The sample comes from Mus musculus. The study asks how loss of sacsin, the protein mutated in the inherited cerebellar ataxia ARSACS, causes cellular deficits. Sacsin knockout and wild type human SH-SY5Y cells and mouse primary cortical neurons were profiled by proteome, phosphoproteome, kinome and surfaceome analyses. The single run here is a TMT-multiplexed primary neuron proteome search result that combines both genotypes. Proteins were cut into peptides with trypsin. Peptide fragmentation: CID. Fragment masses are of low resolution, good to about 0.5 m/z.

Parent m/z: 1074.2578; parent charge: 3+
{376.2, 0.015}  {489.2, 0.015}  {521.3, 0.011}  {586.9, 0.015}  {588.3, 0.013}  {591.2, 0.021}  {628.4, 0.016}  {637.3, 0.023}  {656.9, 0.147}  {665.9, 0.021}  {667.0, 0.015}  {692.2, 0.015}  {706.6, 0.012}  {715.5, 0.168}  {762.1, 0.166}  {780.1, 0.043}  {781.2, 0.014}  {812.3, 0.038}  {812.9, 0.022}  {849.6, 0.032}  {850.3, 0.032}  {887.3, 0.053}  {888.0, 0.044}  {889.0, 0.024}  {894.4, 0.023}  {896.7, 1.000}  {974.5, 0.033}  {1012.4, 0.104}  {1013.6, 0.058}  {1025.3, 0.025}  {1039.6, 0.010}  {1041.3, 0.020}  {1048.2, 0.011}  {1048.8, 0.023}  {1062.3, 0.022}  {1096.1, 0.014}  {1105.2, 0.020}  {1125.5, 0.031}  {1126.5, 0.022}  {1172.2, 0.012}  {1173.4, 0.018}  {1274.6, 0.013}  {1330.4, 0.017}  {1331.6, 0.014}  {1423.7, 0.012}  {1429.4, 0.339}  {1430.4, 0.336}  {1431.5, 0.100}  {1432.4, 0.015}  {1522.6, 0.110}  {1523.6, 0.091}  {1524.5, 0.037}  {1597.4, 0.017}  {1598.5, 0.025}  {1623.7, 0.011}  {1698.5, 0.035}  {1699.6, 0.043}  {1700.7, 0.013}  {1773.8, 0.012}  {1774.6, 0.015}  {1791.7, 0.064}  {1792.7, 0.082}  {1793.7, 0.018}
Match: (+229.16)-TFITSDFMTGVPATPGNEIPVEVVLK(+229.16)
Match confidence: confident
PTMs: a TMT 6/10/11-plex tag on the N-terminus and a TMT 6/10/11-plex tag on K26
Molecular formula: C142[13C]8H240N30[15N]2O43S
Matched intensity: 76%
Bond coverage: 11 of 25
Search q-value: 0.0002
Organism: Mus musculus
Precursor neutral mass: 3219.752 Da
Order not fixed by the main ion series: T1-I3, S5-F7, P12-A13, P15-E18, P20-K26
Peak annotations:
mz,ion
591.2,b3
692.2,b4
715.5,b11++
762.1,y12++ or b5-NH3
812.3,y13++
849.6,b14++
887.3,y15-H2O++
896.7,y15++
974.5,y17++
1012.4,y7
1013.6,y7 isotope
1025.3,y18++
1041.3,b7
1048.8,b18++
1125.5,y8
1126.5,y8 isotope
1330.4,b10
1429.4,b11
1430.4,b11 isotope
1522.6,y12
1523.6,y12 isotope
1623.7,y13
1698.5,b14
1699.6,b14 isotope
1791.7,y15
1792.7,y15 isotope